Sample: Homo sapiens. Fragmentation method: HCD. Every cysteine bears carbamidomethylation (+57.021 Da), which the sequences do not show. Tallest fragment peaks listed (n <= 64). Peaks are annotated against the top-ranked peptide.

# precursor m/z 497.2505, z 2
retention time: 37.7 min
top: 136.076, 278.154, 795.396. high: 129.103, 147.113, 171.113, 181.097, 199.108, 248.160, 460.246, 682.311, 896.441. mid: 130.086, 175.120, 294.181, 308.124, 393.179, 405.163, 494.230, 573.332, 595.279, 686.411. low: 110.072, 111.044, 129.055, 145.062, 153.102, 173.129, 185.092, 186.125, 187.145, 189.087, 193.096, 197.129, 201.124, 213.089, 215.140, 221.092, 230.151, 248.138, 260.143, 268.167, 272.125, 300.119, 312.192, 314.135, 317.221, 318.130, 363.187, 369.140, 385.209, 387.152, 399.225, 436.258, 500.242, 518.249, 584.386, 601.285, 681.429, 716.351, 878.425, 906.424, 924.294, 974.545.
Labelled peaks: {"y1": 147.11, "y2": 278.15, "y3": 393.18, "y4": 494.23, "y5": 595.28, "y6": 682.31, "y7": 795.40, "y8": 896.44, "b2": 199.11, "b3": 312.19, "b4": 399.23, "b7": 716.35, "y1-H2O": 129.10, "y1-NH3": 130.09, "y2-H2O": 260.14, "y8-H2O": 878.43, "b2-H2O": 181.10, "b3-H2O": 294.18, "a2": 171.11, "LS-CO internal": 173.13, "TL-CO internal": 187.15, "ST internal": 189.09, "TL-H2O internal": 197.13, "LS internal": 201.12, "TL internal": 215.14, "TTD-H2O internal": 300.12, "TTD internal": 318.13, "STTD internal": 405.16}
Assignment: PTLSTTDMK
Confidence: 99%
Modifications: none | Elemental formula: C41H72N10O16S | Error: +1.6 ppm | Intensity explained: 65% | Bonds covered: 8 of 8 | Species: Homo sapiens | Precursor neutral mass: 992.486 Da